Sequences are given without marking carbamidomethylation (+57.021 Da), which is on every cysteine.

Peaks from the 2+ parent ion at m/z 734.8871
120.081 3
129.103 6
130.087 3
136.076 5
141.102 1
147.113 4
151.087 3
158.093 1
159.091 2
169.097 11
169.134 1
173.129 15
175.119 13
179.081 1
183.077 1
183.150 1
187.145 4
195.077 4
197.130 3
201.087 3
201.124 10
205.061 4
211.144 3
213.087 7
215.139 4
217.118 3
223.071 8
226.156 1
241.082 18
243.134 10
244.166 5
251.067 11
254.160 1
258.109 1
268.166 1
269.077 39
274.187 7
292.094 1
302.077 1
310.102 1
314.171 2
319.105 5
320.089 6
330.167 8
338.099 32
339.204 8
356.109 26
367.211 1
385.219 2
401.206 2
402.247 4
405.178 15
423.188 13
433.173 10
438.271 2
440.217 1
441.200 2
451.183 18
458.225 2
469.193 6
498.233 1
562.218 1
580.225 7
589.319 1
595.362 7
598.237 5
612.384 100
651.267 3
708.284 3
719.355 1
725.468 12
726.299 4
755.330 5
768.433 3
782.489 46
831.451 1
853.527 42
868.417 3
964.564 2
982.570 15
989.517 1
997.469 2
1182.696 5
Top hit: (ac)-EDSLEAGLPLQVR
ID confidence: 99%
Modifications: acetylation on the N-terminus
Error: +1.9 ppm
Intensity explained: 62%
Bond coverage: 9 of 12
Source protein: Chromogranin-A (CHGA, P10645)
Location: 400-412
Order not shown by the fragments: E1-D2, S3-L4, P9-L10
Annotation: 158.093 = y1-NH3; 173.129 = int(SL-CO); 175.119 = y1; 183.077 = int(EA-H2O); 183.150 = int(LP-CO); 201.087 = int(EA); 201.124 = int(SL); 211.144 = int(LP); 215.139 = int(LE-CO); 243.134 = int(LE); 258.109 = int(EAG); 268.166 = int(GLP); 269.077 = b2-H2O; 274.187 = y2; 314.171 = int(LEA); 330.167 = int(SLE); 339.204 = int(PLQ); 356.109 = b3-H2O; 385.219 = y3-NH3; 401.206 = int(SLEA); 402.247 = y3; 438.271 = int(PLQV); 469.193 = b4-H2O; 595.362 = y5-NH3; 598.237 = b5-H2O; 612.384 = y5; 725.468 = y6; 726.299 = b7-H2O; 782.489 = y7; 853.527 = y8; 964.564 = y9-H2O; 982.570 = y9; 1182.696 = y11

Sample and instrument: The biological source of the sample is Homo sapiens. Protease: trypsin. Fragmentation: HCD.